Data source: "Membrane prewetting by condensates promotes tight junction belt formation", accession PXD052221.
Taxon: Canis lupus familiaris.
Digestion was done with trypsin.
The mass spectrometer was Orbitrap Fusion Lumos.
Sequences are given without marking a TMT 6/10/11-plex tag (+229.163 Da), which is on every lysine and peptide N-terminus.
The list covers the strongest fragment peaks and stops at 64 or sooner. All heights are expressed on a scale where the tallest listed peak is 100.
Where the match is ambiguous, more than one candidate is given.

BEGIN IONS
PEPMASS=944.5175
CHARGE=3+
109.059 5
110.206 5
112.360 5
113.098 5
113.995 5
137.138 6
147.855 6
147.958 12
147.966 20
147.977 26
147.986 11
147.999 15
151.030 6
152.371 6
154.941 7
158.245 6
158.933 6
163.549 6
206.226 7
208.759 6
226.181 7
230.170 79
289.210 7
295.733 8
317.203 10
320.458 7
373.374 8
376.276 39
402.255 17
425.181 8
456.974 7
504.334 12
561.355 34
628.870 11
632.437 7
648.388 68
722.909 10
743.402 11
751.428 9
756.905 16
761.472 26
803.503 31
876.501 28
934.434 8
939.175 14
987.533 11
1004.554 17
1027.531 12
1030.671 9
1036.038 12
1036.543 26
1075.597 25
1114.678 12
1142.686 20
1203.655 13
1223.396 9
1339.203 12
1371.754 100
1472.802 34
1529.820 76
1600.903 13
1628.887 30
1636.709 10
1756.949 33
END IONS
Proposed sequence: SEKPLENDTGVQAQDISGQK
Confidence in the match: 0.99
Also possible: nothing close
Modified residues: only the fixed ones | Elemental formula: C112[13C]12H206N29[15N]3O42 | Calculated mass: 2830.5281 Da | Precursor mass error: +0.9 ppm | Bonds covered: 16 of 19 | Observed mass: 2830.531 Da
Marked peaks:
1371.754: b8
230.170: whole tag
1529.820: b10
648.388: y4
376.276: y1
1472.802: b9
561.355: y3
1756.949: b12
803.503: b3
1628.887: b11
876.501: y6
761.472: y5
1036.543: b15++ iso1
1075.597: y8
1142.686: b6
402.255: b3++
1004.554: y7
756.905: b10-NH3++
1600.903: a11
1203.655: y9
1036.038: b15++
1027.531: b15-NH3++
504.334: y2
987.533: y7-NH3
628.870: b7++
317.203: b1
289.210: a1